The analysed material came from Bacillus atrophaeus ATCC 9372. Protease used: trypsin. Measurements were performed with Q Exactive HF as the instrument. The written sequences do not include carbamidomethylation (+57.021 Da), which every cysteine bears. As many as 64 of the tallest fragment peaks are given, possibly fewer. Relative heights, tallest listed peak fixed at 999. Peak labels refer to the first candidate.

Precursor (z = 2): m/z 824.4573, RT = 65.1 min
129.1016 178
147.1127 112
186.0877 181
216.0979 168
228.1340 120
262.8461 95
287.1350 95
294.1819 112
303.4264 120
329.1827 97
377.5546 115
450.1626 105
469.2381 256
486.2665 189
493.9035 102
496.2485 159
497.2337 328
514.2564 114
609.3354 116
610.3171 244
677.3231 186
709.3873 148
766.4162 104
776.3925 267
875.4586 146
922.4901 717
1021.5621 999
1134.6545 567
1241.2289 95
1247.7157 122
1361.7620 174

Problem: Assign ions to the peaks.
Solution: 129.1016 is y1-H2O+, 147.1127 is y1+, 186.0877 is b2+, 216.0979 is int. NT, 228.1340 is int. GGL, 287.1350 is b3+, 329.1827 is int. TGGL, 450.1626 is int. GYND, 486.2665 is a6+, 496.2485 is b6-H2O+, 497.2337 is b6-NH3+, 514.2564 is b6+, 609.3354 is b7-H2O+, 610.3171 is b7-NH3+, 709.3873 is b8-NH3+, 766.4162 is y6+, 922.4901 is y8+, 1021.5621 is y9+, 1134.6545 is y10+, 1247.7157 is y11+, 1361.7620 is y13+

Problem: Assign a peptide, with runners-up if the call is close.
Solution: ANTGGLIVVGYNDKVK
P(correct): 99%

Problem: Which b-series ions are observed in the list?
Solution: b2, b3 and b6.

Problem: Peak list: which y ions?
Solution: y1, y6, y8, y9, y10, y11 and y13.